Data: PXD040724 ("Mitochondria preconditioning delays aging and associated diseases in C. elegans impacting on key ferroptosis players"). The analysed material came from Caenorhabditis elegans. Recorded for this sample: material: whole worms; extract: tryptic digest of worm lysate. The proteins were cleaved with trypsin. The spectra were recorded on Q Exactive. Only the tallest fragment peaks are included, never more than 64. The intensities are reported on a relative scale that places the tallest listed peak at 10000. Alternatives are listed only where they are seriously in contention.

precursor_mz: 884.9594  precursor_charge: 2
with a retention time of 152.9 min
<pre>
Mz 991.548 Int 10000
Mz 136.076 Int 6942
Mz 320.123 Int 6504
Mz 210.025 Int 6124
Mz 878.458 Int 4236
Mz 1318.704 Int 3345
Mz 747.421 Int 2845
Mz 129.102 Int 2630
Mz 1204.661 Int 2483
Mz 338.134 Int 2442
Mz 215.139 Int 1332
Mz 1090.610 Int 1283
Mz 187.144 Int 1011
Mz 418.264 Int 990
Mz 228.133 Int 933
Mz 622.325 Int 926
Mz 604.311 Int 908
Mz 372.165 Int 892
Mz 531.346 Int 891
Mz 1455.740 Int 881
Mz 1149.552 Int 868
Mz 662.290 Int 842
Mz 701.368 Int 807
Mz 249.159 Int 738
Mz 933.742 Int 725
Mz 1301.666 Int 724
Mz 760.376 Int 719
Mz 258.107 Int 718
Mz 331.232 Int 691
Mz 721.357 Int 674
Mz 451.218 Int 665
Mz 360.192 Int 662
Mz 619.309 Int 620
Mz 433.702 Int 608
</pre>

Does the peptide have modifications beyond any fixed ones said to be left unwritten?
Modifications to report: none.

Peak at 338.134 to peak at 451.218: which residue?
The spacing comes out at 113.084. That corresponds to leucine or isoleucine (L/I), residue mass 113.084.

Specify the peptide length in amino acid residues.
Length: 16 residues.

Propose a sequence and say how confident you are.
SSYLNNVLMSELSLAK
Estimated probability: 0.99

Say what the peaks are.
y(1)-18 129.102, imm(Y) 136.076, LN internal 228.133, b(3)-18 320.123, y(3) 331.232, b(3) 338.134, y(4) 418.264, b(4) 451.218, y(5) 531.346, b(6)-17 662.290, y(7) 747.421, b(7)-18 760.376, y(8) 878.458, y(9) 991.548, y(10) 1090.610, y(11) 1204.661, y(12)-17 1301.666, y(12) 1318.704

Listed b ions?
b3 and b4.

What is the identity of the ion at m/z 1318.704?
Assignment for m/z 1318.704: y(12), i.e. the last 12 residues (NNVLMSELSLAK), charge 1+.

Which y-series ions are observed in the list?
y3, y4, y5, y7, y8, y9, y10, y11 and y12.

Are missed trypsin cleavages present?
None present.